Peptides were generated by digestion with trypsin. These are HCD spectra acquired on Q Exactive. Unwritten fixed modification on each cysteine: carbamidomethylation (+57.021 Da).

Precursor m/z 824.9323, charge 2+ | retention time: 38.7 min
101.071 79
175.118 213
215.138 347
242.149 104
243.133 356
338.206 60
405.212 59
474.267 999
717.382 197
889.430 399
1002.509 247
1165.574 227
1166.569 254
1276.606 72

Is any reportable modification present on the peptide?
No, none to report.

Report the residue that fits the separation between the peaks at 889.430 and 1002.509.
Peak-to-peak difference 113.079; matches leucine or isoleucine (L/I), residue mass 113.084.

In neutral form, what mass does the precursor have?
A neutral mass of 1647.850 Da follows from (m/z − 1.00728) × 2.

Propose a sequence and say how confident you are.
EIIQYIGDKDPTTR
Confidence: near certain, 99%

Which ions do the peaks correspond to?
101.071 -> immonium Q, 175.118 -> y1, 215.138 -> a2, 242.149 -> int IQ, 243.133 -> b2, 338.206 -> b3-H2O, 405.212 -> int IQY, 474.267 -> y4, 717.382 -> y6, 889.430 -> y8, 1002.509 -> y9, 1165.574 -> y10, 1166.569 -> y10 13C, 1276.606 -> y11-NH3